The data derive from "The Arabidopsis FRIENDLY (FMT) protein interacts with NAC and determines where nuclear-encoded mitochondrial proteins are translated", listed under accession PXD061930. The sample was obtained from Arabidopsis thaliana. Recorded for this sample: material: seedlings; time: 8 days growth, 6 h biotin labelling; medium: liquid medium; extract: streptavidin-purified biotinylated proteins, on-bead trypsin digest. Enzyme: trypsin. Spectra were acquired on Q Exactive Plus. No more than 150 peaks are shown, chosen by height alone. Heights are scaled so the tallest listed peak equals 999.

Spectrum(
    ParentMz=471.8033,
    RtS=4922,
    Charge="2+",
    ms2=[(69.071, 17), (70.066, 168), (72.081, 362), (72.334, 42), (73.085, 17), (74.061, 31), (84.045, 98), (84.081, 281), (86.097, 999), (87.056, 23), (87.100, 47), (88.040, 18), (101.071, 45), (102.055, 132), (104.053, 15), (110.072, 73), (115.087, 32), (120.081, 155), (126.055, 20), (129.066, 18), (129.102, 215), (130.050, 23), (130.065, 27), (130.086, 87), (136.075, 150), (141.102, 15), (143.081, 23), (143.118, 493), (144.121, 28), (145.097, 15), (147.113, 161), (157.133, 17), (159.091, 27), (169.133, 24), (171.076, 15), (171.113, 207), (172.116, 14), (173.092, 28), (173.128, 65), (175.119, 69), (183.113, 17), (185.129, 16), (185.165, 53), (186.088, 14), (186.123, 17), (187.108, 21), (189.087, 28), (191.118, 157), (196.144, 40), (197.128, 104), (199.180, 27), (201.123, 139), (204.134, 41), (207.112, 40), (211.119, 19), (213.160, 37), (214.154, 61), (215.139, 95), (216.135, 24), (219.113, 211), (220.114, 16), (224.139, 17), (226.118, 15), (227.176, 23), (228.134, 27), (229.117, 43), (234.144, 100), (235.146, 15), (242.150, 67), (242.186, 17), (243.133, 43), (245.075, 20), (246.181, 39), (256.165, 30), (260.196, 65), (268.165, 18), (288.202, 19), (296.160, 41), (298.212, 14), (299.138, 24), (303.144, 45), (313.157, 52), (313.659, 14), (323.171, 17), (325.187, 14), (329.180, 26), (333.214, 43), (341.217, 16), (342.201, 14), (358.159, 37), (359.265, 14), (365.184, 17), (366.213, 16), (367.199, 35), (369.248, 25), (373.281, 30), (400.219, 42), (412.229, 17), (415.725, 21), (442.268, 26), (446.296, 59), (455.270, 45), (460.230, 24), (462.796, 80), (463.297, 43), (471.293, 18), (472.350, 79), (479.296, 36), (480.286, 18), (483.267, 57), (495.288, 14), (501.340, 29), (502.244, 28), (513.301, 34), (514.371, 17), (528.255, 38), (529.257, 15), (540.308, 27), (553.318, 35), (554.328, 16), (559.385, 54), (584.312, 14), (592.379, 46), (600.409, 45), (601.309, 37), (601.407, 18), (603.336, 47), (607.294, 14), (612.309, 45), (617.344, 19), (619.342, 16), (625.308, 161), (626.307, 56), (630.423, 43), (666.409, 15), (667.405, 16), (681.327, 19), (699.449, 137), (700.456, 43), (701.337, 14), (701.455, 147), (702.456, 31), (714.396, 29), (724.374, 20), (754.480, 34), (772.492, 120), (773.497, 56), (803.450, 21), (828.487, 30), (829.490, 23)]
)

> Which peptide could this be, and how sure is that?
* GLATVQILK (prob. 0.98)

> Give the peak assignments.
y1 (147.113), y2 (260.196), y3 (373.281), y4 (501.340), y5 (600.409), y6 (701.455), y7 (772.492), b2 (171.113), b3 (242.150), b5 (442.268), y1-18 (129.102), y1-17 (130.086), y2-18 (242.186), y7-18 (754.480), b3-18 (224.139), b4-18 (325.187), a2 (143.118), a3 (214.154), precursor-18^2+ (462.796), int TVQ (329.180), int VQI (341.217), int ATVQ (400.219), imm V (72.081), imm T (74.061), imm Q-17 (84.045), imm K-17 (84.081), imm L/I (86.097), imm Q (101.071), imm V M+1 (73.085), imm L/I M+1 (87.100), a2 M+1 (144.121), b2 M+1 (172.116), precursor-18^2+ M+1 (463.297), y5 M+1 (601.407), y6 M+1 (702.456), y7 M+1 (773.497)

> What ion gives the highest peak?
The peak at m/z 86.097 is assigned to imm L/I, which represents the immonium ion of leucine or isoleucine.

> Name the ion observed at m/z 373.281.
Peak at m/z 373.281, assigned y3: the last 3 residues (ILK), charge 1+.

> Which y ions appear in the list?
y1, y2, y3, y4, y5, y6 and y7.

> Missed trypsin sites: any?
Missed cleavages: none.